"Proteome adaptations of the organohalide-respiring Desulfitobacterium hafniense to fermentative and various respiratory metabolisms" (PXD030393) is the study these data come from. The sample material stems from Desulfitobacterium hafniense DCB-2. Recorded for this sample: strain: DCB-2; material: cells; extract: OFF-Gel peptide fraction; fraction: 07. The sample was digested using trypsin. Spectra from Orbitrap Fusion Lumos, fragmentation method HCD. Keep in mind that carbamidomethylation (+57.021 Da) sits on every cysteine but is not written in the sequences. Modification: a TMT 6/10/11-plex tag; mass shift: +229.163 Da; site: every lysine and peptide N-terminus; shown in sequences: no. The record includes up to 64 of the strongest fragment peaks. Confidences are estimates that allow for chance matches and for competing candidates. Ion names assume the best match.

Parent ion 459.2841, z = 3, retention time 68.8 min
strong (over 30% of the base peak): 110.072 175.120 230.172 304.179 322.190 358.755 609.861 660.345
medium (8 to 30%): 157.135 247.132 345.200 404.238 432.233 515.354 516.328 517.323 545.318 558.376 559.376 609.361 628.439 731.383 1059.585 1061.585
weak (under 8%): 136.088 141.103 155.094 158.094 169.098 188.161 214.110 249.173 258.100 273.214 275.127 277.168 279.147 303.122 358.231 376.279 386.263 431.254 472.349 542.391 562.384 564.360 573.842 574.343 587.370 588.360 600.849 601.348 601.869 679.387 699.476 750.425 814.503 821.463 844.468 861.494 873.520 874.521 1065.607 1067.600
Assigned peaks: {"y1-NH3": 158.094, "y1": 175.120, "tag ion": 230.172, "b1": 345.200, "y4^2": 358.755, "a2": 404.238, "b2": 432.233, "y2-NH3": 515.354, "y7^2": 516.328, "a3": 517.323, "internal-ALK": 542.391, "b3": 545.318, "y3-NH3": 628.439, "b4": 660.345, "y4-NH3": 699.476, "b5": 731.383, "y5-NH3": 814.503, "b6": 844.468}
Shortlist:
1. DSLDALKR	firm, 99%
Mods: only the fixed ones | Chemical formula: C54[13C]8H108N14[15N]2O18 | Monoisotopic mass: 1374.8237 Da | Precursor error: +4.9 ppm | Backbone bonds with an ion: 7 of 7 | Source protein: Ribosome-binding factor A (rbfA, B8FR05) | Location: 62-69 | Precursor neutral mass: 1374.830 Da | Order not fixed by the main ion series: none